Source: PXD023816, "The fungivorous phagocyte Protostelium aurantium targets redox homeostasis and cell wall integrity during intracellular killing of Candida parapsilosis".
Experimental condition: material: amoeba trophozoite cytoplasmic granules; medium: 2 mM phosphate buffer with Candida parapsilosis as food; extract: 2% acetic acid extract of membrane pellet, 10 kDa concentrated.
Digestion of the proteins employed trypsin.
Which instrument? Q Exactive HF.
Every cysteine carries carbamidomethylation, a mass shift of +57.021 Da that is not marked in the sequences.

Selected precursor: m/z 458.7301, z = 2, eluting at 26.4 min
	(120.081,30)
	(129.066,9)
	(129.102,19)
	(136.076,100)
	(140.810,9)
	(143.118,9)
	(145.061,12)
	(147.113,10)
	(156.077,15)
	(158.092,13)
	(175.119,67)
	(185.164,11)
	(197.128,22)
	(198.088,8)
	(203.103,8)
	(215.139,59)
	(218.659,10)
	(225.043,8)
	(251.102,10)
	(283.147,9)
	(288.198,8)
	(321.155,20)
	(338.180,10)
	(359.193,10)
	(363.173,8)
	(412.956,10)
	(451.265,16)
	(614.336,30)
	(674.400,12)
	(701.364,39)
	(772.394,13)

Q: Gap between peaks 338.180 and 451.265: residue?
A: Subtraction gives 113.085, which matches the residue mass of leucine or isoleucine (L/I) (113.084).

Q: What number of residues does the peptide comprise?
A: Its length is 8 residues.

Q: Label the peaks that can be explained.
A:
y1+	175.119
y2+	338.180
y3+	451.265
y4+	614.336
y5+	701.364
y6+	772.394
b2+	145.061
y1-NH3+	158.092
y2-NH3+	321.155
b3-H2O+	198.088
internal SY	251.102
imm. Y	136.076

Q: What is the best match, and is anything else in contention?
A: GSASYLYR, probability 99%

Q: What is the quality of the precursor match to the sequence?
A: Calculated m/z: 458.7298; error: +0.7 ppm.

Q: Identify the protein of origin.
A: IPT/TIG domain-containing protein (PROFUN_12104, A0A2P6N8E8, Planoprotostelium fungivorum), residues 89 to 96.

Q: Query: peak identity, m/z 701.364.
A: It is y5+ at m/z 701.364: the last 5 residues (SYLYR), charge 1+.

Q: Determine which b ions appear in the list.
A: b2.